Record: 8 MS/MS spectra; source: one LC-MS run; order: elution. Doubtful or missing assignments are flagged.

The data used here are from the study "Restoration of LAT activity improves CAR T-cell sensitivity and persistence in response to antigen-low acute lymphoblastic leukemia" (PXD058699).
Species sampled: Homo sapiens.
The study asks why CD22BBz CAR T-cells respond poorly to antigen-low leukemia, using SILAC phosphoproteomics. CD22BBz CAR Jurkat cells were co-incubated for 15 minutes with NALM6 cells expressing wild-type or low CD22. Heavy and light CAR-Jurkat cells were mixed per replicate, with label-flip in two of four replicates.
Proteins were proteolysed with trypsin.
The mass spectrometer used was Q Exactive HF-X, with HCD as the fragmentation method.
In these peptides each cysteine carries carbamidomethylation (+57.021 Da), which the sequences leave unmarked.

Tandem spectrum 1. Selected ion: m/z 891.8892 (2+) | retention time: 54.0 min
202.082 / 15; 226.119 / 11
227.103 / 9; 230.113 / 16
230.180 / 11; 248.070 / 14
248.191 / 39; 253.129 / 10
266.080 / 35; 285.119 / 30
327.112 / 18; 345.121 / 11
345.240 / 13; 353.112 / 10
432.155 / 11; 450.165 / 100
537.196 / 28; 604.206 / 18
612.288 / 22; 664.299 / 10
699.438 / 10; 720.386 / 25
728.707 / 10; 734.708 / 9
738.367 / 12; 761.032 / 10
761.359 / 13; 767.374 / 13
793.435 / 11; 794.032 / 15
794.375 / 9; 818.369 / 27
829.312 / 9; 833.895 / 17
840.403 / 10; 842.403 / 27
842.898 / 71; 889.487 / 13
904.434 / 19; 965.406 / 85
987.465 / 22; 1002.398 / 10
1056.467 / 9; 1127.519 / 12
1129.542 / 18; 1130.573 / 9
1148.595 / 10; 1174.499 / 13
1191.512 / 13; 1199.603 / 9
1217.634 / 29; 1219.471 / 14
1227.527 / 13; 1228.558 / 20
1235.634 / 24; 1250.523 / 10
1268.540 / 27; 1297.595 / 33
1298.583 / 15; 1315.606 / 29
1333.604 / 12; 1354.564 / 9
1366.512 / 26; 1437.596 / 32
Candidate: R[Label:13C(6)]LS[Phospho]QSSLESATSPSCS
Reliability: 0.40
Other candidates: R[Label:13C(6)]LSQS[Phospho]SLESATSPSCS [0.25]; R[Label:13C(6)]LSQSS[Phospho]LESATSPSCS [0.20]
The site of the modification is ambiguous.
Source protein: Regulating synaptic membrane exocytosis protein 3 (RIMS3, Q9UJD0) | Organism: Homo sapiens
Interpreted peaks (top candidate): y4 450.165 | p-H3PO4^2+ 842.898 | y2 266.080 | b12-H2O 1315.606 | y5 537.196 | b12-H3PO4 1235.634 | b8 987.465 | b11-H2O 1228.558 | int(PSC-H2O) 327.112 | y2-H2O 248.070 | b8-H3PO4 889.487 | b12 1333.604 | b10-H2O 1127.519 | y4-H2O 432.155 | int(PSC) 345.121 | y3 353.112 | b11-H3PO4 1148.595 | b7-H2O 840.403

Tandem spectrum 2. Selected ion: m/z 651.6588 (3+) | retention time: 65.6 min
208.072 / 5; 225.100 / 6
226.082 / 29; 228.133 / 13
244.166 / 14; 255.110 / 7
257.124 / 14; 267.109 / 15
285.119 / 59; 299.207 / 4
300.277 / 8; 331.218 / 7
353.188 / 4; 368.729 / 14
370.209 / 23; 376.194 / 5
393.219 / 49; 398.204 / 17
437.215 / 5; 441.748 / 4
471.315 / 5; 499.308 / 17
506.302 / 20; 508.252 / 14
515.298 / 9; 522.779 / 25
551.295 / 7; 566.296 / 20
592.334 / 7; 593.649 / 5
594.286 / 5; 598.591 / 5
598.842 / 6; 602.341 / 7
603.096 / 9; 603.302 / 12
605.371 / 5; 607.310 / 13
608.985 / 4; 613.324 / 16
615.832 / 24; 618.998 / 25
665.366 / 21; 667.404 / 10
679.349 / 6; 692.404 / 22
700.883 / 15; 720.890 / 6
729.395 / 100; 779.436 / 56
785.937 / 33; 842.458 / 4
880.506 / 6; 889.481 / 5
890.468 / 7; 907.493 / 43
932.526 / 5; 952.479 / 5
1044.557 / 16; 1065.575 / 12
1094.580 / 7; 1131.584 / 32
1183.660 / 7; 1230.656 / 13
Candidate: SS[Phospho]QIGAVVSHQSSVIPDR[Label:13C(6)]
Reliability: 0.60
Other candidates: S[Phospho]SQIGAVVSHQSSVIPDR[Label:13C(6)] [0.35]
The site of the modification is ambiguous.
Source protein: Pyridoxine-5'-phosphate oxidase (PNPO, Q9NVS9) | Organism: Homo sapiens
Interpreted peaks (top candidate): y14^2+ 729.395 | b3-H3PO4 285.119 | y7 779.436 | y3 393.219 | y8 907.493 | y15^2+ 785.937 | y10 1131.584 | y9^2+ 522.779 | p-H3PO4^3+ 618.998 | y11^2+ 615.832 | int(QIGA) 370.209 | y6 692.404 | y12^2+ 665.366 | y10^2+ 566.296 | y4 506.302 | b4-H3PO4 398.204 | y9 1044.557 | y13^2+ 700.883 | y11 1230.656 | int(GAV) 228.133 | y8-NH3 890.468 | int(SH) 225.100 | y8-H2O 889.481 | y5 605.371 | y3-NH3 376.194

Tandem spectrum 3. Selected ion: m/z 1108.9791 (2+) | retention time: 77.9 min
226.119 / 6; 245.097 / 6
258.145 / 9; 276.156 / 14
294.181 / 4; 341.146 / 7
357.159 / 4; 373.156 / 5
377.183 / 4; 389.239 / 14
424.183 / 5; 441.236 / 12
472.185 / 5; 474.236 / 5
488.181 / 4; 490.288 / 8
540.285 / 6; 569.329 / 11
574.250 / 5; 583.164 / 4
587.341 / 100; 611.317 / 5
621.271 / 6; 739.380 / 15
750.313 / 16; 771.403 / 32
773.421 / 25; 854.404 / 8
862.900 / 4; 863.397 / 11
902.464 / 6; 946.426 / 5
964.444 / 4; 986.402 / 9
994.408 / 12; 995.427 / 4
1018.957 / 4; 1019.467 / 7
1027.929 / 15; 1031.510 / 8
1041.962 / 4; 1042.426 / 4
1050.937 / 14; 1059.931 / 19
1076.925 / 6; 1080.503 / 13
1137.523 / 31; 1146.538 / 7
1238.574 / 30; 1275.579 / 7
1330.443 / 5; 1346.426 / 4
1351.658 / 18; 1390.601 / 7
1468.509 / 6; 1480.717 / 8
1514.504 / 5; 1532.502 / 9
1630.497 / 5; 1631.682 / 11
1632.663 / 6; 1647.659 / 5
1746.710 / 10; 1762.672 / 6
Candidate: EPVS[Phospho]PM[Oxidation]ELTGPEDGAASSGAGR[Label:13C(6)]
Reliability: 0.90
Cleavages seen: 9 of 21 | Source protein: Lysine-specific demethylase 4B (KDM4B, O94953) | Organism: Homo sapiens
Interpreted peaks: y13 1137.523 | y14 1238.574 | y15 1351.658 | y9 739.380 | y12 1080.503 | b17-H2O 1746.710 | y10 854.404 | y6 540.285 | y7 611.317 | y18^2+ 862.900

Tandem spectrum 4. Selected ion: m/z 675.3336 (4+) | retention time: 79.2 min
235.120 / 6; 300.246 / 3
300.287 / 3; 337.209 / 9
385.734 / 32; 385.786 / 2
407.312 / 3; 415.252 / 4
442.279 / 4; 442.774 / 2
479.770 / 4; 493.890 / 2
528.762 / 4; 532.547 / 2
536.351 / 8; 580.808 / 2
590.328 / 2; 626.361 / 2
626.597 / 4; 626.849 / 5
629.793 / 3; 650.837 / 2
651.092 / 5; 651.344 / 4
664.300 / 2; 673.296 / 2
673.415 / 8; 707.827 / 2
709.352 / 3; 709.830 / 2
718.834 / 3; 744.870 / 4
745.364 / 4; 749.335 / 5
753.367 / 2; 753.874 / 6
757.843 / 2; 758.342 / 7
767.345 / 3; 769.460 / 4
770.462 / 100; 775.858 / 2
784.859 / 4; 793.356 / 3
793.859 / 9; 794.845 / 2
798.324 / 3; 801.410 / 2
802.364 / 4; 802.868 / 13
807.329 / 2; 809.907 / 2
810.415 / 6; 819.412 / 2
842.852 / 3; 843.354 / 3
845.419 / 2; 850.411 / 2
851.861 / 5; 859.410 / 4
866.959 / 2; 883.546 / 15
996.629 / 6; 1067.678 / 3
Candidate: APS[Phospho]R[Label:13C(6)]K[Label:2H(4)]DS[Phospho]LESDSSTAIIPHELIR[Label:13C(6)]
Reliability: 0.70
Other candidates: APS[Phospho]R[Label:13C(6)]K[Label:2H(4)]DSLES[Phospho]DSSTAIIPHELIR[Label:13C(6)] [0.15]
The site of the modification is ambiguous.
Source protein: Suppressor of fused homolog (SUFU, Q9UMX1) | Organism: Homo sapiens
Interpreted peaks (top candidate): y6 770.462 | y6^2+ 385.734 | y7 883.546 | b15-H3PO4^2+ 802.868 | y5^2+ 337.209 | y4 536.351 | y5 673.415 | y8 996.629 | int(PH) 235.120 | p-H3PO4^4+ isotope 651.092 | b15^2+ 851.861 | p-H3PO4^4+ 2nd isotope 651.344 | b21^3+ 802.364 | b9-H3PO4^2+ 528.762 | b6 745.364 | b16-H3PO4^2+ 859.410 | y7^2+ 442.279 | b15-H2O^2+ isotope 843.354 | b14-H3PO4^2+ 767.345 | y9 1067.678 | b15-H2O^2+ 842.852 | y3 407.312 | b11-H3PO4^2+ 629.793 | b12-H3PO4^2+ 673.296 | p-H3PO4^4+ 650.837 | b14-H2O^2+ 807.329 | int(PHELI) 590.328

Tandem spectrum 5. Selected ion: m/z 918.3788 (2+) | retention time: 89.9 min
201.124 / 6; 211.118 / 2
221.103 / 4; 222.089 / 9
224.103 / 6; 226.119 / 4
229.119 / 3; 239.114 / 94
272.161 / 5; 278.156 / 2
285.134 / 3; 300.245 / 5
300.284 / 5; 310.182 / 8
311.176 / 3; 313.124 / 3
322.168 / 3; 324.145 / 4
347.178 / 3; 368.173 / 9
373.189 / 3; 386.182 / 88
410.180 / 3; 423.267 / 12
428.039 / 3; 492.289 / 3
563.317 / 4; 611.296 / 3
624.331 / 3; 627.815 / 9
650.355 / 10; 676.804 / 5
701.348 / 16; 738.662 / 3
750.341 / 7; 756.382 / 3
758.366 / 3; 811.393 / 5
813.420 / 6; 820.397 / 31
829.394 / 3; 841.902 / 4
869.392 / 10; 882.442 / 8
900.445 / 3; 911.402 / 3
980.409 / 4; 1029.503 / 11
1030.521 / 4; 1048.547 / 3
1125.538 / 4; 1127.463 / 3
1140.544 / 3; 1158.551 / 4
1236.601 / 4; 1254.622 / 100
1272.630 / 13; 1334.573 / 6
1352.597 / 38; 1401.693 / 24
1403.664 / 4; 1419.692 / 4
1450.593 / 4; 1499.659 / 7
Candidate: THFPQFS[Phospho]YSAS[Phospho]IR[Label:13C(6)]E
Reliability: 0.95
Other candidates: THFPQFS[Phospho]YS[Phospho]ASIR[Label:13C(6)]E [0.05]
The site of the modification is ambiguous.
Cleavages seen: 7 of 13 | Source protein: RAC-beta serine/threonine-protein kinase (AKT2, P31751) | Organism: Homo sapiens
Interpreted peaks (top candidate): b2 239.114 | b3 386.182 | y11-H3PO4 1352.597 | y3 423.267 | p-H3PO4^2+ 869.392 | y6-H3PO4 650.355 | b3-H2O 368.173 | y2 310.182 | y12-H3PO4^2+ 750.341 | y12-H3PO4 1499.659 | y7-H3PO4 813.420 | y11-H3PO4^2+ 676.804 | int(PQ) 226.119 | y5-H3PO4 563.317 | b2-H2O 221.103 | y8-H3PO4 980.409 | y11 1450.593 | y4-H3PO4 492.289 | b5 611.296 | b6 758.366 | int(FPQ) 373.189 | y7 911.402 | int(HF) 285.134 | a2 211.118

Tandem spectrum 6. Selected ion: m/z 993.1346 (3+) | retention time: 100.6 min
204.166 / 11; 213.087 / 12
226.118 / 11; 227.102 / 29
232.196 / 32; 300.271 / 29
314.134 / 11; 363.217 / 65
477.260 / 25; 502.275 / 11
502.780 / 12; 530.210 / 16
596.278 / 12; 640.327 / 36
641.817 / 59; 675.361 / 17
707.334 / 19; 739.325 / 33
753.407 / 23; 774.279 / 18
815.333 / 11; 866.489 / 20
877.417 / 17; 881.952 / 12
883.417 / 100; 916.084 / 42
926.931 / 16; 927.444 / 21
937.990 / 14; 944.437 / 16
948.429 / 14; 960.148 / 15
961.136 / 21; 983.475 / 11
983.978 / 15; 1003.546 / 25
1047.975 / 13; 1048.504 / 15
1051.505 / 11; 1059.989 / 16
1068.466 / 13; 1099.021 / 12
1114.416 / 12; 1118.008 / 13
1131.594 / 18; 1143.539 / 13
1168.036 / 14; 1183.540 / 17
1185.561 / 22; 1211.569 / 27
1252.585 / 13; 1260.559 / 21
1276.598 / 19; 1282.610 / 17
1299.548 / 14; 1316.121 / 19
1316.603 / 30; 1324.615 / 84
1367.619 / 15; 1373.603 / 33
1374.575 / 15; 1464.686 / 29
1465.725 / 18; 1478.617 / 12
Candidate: VK[Label:2H(4)]PESTDEDLES[Phospho]VDAFQHLIYNPDK[Label:2H(4)]
Reliability: 0.75
Other candidates: VK[Label:2H(4)]PES[Phospho]TDEDLESVDAFQHLIYNPDK[Label:2H(4)] [0.10]; VK[Label:2H(4)]PEST[Phospho]DEDLESVDAFQHLIYNPDK[Label:2H(4)] [0.10]
The site of the modification is ambiguous.
Source protein: Zinc finger protein 644 (ZNF644, Q9H582) | Organism: Homo sapiens
Interpreted peaks (top candidate): y23-H3PO4^2+ 1324.615 | y3 363.217 | y5 640.327 | y23^2+ 1373.603 | b2 232.196 | b12-H3PO4 1316.603 | y21-H3PO4^2+ 1211.569 | y8 1003.546 | y4 477.260 | y6 753.407 | y21^2+ 1260.559 | y7 866.489 | y11^2+ 675.361 | int(PESTD) 530.210 | y16-H3PO4^2+ 937.990 | y8^2+ isotope 502.780 | int(PES) 314.134 | y8^2+ 502.275

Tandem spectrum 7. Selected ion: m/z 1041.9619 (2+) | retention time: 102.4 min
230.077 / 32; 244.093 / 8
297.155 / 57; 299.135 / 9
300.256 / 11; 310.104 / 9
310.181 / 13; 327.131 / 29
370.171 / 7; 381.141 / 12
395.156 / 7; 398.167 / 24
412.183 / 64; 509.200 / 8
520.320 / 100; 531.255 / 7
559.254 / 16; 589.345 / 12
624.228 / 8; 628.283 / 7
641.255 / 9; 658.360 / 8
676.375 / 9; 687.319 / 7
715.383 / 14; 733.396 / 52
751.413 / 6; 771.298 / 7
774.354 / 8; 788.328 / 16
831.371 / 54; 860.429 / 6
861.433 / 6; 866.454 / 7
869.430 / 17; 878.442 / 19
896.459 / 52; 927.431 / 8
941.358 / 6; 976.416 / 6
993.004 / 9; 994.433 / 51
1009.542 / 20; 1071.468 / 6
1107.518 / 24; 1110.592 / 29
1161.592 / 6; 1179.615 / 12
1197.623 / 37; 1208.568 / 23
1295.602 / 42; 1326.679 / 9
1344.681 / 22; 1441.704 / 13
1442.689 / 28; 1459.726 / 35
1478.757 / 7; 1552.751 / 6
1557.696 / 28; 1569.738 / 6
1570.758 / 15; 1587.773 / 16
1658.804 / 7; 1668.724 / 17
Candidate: DNPAQDFSTLYGSS[Phospho]PLER[Label:13C(6)]
Reliability: 0.99
Cleavages seen: 14 of 17 | Source protein: Mediator of RNA polymerase II transcription subunit 1 (MED1, Q15648) | Organism: Homo sapiens
Interpreted peaks: y4 520.320 | int(PAQD) 412.183 | int(PAQ) 297.155 | y7 831.371 | y7-H3PO4 733.396 | y8-H3PO4 896.459 | y8 994.433 | y11 1295.602 | y11-H3PO4 1197.623 | y13-H3PO4 1459.726 | b2 230.077 | y10-H3PO4 1110.592 | b3 327.131 | y13 1557.696 | y9 1107.518 | b4 398.167 | y10 1208.568 | y12-H3PO4 1344.681 | y9-H3PO4 1009.542 | y16-H3PO4^2+ 878.442 | y14-NH3 1668.724 | int(PAQDF) 559.254 | b7 788.328 | y14-H3PO4 1587.773 | y2 310.181 | b4-NH3 381.141 | y5-H3PO4 589.345 | y6-H3PO4 676.375 | b6 641.255 | b3-NH3 310.104 | a3 299.135 | y6 774.354 | y16^2+ 927.431 | int(QD) 244.093 | b5-NH3 509.200 | b6-NH3 624.228 | b7-NH3 771.298 | a4 370.171 | y15-H3PO4 1658.804 | y5 687.319 | b10-H2O 1071.468

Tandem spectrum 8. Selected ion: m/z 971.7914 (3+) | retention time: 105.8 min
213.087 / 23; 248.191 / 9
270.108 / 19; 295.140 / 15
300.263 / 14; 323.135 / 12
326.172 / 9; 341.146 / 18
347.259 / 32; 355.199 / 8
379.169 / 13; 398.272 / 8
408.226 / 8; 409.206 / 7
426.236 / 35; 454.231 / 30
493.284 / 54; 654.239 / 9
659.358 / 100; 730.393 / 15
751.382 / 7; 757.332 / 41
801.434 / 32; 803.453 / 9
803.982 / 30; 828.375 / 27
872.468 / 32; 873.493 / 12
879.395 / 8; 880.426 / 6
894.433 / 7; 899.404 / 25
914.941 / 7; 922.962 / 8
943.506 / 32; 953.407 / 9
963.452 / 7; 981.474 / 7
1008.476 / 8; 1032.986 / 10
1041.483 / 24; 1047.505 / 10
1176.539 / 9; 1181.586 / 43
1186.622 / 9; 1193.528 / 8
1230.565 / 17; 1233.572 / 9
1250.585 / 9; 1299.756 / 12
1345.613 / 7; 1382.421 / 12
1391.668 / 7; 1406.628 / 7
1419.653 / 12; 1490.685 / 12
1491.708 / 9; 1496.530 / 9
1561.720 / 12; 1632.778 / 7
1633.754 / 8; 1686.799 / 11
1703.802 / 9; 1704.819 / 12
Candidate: AGPDLPSLPSHALEDEGWAAAAPS[Phospho]PGSAR[Label:13C(6)]
Reliability: 0.90
Cleavages seen: 8 of 28 | Source protein: Cdc42 effector protein 4 (CDC42EP4, Q9H3Q1) | Organism: Homo sapiens
Interpreted peaks: y7-H3PO4 659.358 | y5 493.284 | y24-H3PO4^2+ 1181.586 | y7 757.332 | a5 426.236 | y11-H3PO4 943.506 | y10-H3PO4 872.468 | y9-H3PO4 801.434 | b5 454.231 | y8 828.375 | y9 899.404 | y11 1041.483 | int(PD) 213.087 | int(GPD) 270.108 | b4 341.146 | y24^2+ 1230.565 | y8-H3PO4 730.393 | y7^2+ 379.169 | b4-H2O 323.135 | b17 1686.799 | y21-H3PO4^2+ 1032.986 | y13-H3PO4 1186.622 | int(PDL) 326.172 | y10-NH3 953.407 | b19-H2O^2+ 963.452